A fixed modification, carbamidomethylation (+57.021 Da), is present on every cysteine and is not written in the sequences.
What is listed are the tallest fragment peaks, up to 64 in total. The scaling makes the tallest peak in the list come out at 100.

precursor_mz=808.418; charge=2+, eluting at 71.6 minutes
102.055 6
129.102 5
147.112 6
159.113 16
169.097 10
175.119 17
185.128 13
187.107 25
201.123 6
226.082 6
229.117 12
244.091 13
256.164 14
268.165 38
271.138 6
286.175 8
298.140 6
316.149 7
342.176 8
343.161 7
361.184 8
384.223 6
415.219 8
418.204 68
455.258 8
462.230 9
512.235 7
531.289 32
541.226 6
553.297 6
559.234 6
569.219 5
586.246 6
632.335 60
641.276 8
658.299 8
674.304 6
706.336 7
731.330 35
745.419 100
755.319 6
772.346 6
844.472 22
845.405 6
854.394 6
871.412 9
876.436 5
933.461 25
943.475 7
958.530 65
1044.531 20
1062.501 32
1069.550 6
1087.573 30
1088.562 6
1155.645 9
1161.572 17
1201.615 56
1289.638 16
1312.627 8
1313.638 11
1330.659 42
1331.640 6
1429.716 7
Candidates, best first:
* VSVENENVLTIGGER (secure, 99%)
PTMs: none | Chemical formula: C67H114N20O26 | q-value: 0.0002 | Species: Marchantia polymorpha | Neutral mass: 1614.821 Da
Peak annotations:
m/z 102.055: E immonium
m/z 159.113: a2
m/z 169.097: b2-H2O
m/z 175.119: y1
m/z 187.107: b2
m/z 201.123: internal-VE-CO
m/z 226.082: internal-EN-H2O
m/z 229.117: internal-VE
m/z 244.091: internal-EN
m/z 268.165: b3-H2O
m/z 286.175: b3
m/z 298.140: internal-SVE-H2O
m/z 316.149: internal-SVE
m/z 343.161: internal-VEN
m/z 361.184: y3
m/z 415.219: b4
m/z 418.204: y4
m/z 512.235: b5-NH3
m/z 531.289: y5
m/z 632.335: y6
m/z 641.276: b6-NH3
m/z 658.299: b6
m/z 745.419: y7
m/z 755.319: b7-NH3
m/z 772.346: b7
m/z 854.394: b8-NH3
m/z 871.412: b8
m/z 958.530: y9
m/z 1087.573: y10
m/z 1201.615: y11
m/z 1313.638: y12-NH3
m/z 1330.659: y12
m/z 1429.716: y13
Apparently also in the isolation window: LAAAGAVEGGLSSDELR, 2+, precursor 808.42. Ions: b2 185.128, b3 256.164, b5 384.223, b6 455.258, y6 706.336, y8 876.436, y9 933.461, y10 1062.501, y11 1161.572, y13 1289.638

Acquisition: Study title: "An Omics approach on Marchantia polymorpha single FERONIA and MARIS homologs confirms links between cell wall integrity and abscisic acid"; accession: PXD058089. Material from Marchantia polymorpha was analysed. Sample conditions: run type: fraction series; material: thallus with rhizoids; pooled conditions: Tak-1, Tak-2, Mpfer-1, Mpmri-1; extract: strong cation exchange fractionation; fraction: SCX fraction 5. Proteolysis: trypsin. MS2 spectra: HCD, acquired on Q Exactive Plus.